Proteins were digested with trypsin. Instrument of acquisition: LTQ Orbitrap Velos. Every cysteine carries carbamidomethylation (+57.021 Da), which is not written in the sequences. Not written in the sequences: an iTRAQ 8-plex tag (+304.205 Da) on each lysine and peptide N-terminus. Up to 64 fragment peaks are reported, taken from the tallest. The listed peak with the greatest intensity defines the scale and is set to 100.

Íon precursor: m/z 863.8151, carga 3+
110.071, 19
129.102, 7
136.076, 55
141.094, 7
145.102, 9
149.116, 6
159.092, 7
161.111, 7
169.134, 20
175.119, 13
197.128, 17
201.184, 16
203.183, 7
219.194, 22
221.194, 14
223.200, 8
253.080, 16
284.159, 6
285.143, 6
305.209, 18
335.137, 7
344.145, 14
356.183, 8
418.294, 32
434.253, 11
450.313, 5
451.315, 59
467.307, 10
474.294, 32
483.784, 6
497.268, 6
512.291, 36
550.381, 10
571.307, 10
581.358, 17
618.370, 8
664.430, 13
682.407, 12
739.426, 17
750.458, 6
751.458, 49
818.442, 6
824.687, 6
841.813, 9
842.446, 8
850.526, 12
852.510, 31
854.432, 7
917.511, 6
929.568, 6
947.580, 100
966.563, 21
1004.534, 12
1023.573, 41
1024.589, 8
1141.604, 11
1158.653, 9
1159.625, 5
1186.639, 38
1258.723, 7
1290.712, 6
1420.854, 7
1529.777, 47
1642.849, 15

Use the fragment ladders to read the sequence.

With a charge of 3+, the precursor at m/z 863.8151 amounts to 2588.423 Da as a neutral molecule.

y ladder as read from the C-terminus, with water plus a proton (19.018) as the base:
y1 451.315: +432.297 = K(+304.21)
y2 550.381: +99.066 = V
y3 664.430: +114.049 = N
y4 751.458: +87.028 = S
y5 850.526: +99.068 = V
y6 947.580: +97.054 = P
y ion 1290.712: +343.132 = a stretch of undetermined residues
How far from the last y ion to MH+? 1298.72 = a stretch of undetermined residues

b-ion series, N-terminus onward, starting at 1.007 (a proton):
b1 418.294: +417.287 = L/I with the terminal +304.21
b2 581.358: +163.064 = Y
b3 682.407: +101.049 = T
b4 739.426: +57.019 = G
b5 852.510: +113.084 = L/I
b6 966.563: +114.053 = N
b7 1023.573: +57.010 = G
b8 1186.639: +163.066 = Y
b ion 1529.777: +343.138 = a stretch of undetermined residues
b ion 1642.849: +113.072 = L/I

The complement of y 1290.712 lies 113.09 from b 1186.639: L/I
The complement of y 1290.712 lies 230.05 from b 1529.777: maybe D + D

Together the steps give LYTGLNGYL<gap 230.05>LPVSNVK, with each open stretch written as its mass. Leu and Ile weigh the same, so both are written L.

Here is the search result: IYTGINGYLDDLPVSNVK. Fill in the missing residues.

230.05 = DD (calculated 230.054)
The peptide's calculated mass is 2588.431 Da.

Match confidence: 99%
Peak assignments: 947.580 y6, 451.315 y1, 136.076 Imm-Y, 751.458 y4, 1529.777 b11, 1023.573 b7, 1186.639 b8, 474.294 y6++, 418.294 b1, 852.510 b5, 966.563 b6, 169.134 internal PV-CO, 305.209 whole tag, 197.128 internal PV, 739.426 b4, 581.358 b2, 1642.849 b12, 344.145 internal LDD, 664.430 y3, 682.407 b3, 850.526 y5, 550.381 y2, 1158.653 y8-NH3, 284.159 internal PVS, 1290.712 y9, 929.568 y6-H2O, 497.268 internal PVSNV